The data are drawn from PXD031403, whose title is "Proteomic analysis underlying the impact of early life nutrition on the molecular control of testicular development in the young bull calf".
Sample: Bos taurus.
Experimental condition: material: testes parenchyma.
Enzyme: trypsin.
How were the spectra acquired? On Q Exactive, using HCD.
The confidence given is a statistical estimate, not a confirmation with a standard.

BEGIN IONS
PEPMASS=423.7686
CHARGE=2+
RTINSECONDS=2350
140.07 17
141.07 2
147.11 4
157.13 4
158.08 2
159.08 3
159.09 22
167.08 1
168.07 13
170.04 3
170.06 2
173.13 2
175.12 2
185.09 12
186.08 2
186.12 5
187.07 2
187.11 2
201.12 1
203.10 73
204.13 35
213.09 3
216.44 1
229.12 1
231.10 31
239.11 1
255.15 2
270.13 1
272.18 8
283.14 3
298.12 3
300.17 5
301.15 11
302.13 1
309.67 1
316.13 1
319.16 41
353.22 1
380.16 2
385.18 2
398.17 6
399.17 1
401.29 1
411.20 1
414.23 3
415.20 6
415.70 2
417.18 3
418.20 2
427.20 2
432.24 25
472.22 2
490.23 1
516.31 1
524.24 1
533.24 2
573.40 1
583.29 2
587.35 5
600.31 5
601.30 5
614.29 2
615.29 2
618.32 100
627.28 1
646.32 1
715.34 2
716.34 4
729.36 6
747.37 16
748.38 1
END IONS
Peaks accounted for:
mz,ion
147.11,y(1)
573.40,y(5)
Potential peptides:
* SSVVIITK: 0.90
Formula: C38H71N9O12 | Precursor error: +0.5 ppm | Explained intensity: 1% | Backbone bonds with an ion: 2 of 7 | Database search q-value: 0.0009 | Neutral mass: 845.523 Da
Likely also present: TEWLDGK (2+, m/z 424.71): y(2) 204.13, b(2) 231.10, y(3) 319.16, b(3) 417.18, y(4) 432.24, y(5) 618.32, y(6) 747.37